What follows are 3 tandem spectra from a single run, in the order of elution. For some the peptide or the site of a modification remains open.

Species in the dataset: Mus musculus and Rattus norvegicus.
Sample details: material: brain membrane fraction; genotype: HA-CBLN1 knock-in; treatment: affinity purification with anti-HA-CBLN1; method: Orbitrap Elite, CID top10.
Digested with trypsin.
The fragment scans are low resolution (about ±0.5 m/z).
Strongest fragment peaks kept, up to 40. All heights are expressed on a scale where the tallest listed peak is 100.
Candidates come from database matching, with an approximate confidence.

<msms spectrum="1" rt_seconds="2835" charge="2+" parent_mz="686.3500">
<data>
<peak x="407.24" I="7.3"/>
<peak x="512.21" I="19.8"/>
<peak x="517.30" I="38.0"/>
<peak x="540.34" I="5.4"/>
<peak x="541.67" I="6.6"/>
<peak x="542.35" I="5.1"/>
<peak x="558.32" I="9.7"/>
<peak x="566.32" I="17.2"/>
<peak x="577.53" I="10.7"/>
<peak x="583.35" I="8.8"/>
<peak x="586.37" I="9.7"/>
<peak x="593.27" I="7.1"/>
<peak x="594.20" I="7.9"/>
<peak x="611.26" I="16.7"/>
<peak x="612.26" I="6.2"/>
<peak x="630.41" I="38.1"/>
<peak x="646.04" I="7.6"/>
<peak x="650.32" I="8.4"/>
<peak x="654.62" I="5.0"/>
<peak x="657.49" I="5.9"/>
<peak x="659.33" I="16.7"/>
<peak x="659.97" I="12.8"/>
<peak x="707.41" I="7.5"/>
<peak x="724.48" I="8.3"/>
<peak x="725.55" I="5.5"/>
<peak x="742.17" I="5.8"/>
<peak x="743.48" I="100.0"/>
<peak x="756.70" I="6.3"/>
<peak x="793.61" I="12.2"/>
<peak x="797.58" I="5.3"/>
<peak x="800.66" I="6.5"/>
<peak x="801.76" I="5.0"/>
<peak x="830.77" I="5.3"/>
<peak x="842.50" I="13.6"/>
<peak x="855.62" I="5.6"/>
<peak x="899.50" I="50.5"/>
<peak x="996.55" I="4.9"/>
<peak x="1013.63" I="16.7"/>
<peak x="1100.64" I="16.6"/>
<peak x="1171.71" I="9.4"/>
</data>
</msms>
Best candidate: EAASNGVLIQME[-18.0106]K
Confidence: 75%
Measured neutral mass: 1370.685 Da
What each peak is:
743.48	y(6)
899.50	y(8)
630.41	y(5)
517.30	y(4)
512.21	b(6)-H2O
1013.63	y(9)
611.26	b(7)-H2O
1100.64	y(10)
842.50	y(7)
577.53	y(11)-H2O++
586.37	y(11)++
1171.71	y(11)
724.48	b(8)-H2O
855.62	b(9)
996.55	y(9)-NH3

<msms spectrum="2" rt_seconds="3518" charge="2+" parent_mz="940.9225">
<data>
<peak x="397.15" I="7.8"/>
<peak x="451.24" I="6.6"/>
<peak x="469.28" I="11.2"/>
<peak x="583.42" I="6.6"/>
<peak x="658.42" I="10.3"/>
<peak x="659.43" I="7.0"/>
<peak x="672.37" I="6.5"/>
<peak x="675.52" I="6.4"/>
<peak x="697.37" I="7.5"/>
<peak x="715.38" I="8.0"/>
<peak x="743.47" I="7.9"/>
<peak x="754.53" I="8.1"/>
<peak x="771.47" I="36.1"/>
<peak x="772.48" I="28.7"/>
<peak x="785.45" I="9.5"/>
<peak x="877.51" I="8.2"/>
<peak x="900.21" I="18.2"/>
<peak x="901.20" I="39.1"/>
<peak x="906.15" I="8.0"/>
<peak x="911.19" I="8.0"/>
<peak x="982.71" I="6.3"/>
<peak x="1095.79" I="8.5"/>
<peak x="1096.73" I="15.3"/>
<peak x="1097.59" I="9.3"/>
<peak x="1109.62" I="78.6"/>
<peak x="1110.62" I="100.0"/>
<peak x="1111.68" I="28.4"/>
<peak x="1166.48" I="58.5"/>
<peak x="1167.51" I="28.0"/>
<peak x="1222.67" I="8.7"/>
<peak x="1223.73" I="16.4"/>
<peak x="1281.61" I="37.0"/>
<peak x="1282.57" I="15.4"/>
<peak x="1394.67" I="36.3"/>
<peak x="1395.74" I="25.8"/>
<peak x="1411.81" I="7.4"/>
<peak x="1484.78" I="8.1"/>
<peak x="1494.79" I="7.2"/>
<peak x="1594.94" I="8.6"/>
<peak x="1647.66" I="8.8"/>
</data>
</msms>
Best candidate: NTATVLDS[-18.0106]DGSYFMYSK
Confidence: 30%
Alternatives: NTATVLDSD[-18.0106]GSYFMYSK 25%; NTATVLD[-18.0106]SDGSYFMYSK 15%; NTATVLDSDGS[-18.0106]YFMYSK 15%
Same sequence; the site is what is uncertain.
Measured neutral mass: 1879.830 Da
What each peak is for the leading candidate:
1166.48	y(10)
1281.61	y(11)
1394.67	y(12)
1167.51	y(10) isotope
1395.74	y(12) isotope
1282.57	y(11) isotope
469.28	b(5)-H2O
658.42	y(5)-NH3
1647.66	b(15)
1594.94	y(14)
1484.78	b(14)
715.38	b(7)
397.15	y(3)
697.37	b(7)-H2O
583.42	b(6)-NH3
675.52	y(5)
982.71	y(8)

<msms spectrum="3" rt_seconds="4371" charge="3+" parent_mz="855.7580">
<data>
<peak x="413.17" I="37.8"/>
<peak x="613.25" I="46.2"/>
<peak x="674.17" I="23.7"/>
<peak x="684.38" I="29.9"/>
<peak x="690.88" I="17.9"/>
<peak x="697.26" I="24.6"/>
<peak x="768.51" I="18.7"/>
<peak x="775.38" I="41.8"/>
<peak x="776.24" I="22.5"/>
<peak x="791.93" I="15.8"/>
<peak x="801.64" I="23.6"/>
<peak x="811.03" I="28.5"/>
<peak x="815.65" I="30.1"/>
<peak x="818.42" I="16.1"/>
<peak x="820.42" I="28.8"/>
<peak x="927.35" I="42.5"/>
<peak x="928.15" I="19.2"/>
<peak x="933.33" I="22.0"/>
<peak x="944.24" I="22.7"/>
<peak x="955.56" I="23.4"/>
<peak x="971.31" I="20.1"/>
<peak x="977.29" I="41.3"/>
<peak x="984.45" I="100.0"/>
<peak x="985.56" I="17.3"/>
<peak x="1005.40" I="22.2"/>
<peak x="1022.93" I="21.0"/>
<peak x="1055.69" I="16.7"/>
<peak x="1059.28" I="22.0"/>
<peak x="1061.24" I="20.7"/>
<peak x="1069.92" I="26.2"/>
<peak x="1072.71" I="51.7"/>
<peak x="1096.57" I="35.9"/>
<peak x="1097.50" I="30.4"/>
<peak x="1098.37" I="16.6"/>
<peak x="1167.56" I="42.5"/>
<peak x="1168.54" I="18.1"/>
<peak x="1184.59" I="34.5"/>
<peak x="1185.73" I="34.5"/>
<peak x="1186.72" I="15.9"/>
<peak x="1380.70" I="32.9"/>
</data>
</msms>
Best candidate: DVVMTQTPLSLPVSLGDQASISC[+47.9847]R
Confidence: 85%
Modified residues: trioxidation on C23
Chemical formula: C106H181N29O40S2
Explained intensity: 58%
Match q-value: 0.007
Measured neutral mass: 2564.252 Da
What each peak is:
984.45	y(9)
1072.71	b(10)
613.25	y(5)
927.35	y(8)
775.38	b(7)
977.29	b(19)++
413.17	y(3)
1185.73	b(11)
1184.59	y(11)
1380.70	y(13)
1097.50	y(10)
684.38	y(6)
820.42	b(16)++
811.03	b(16)-H2O++
776.24	b(7) isotope
1061.24	y(20)++
690.88	y(13)++
1098.37	y(10) isotope
1186.72	b(11) isotope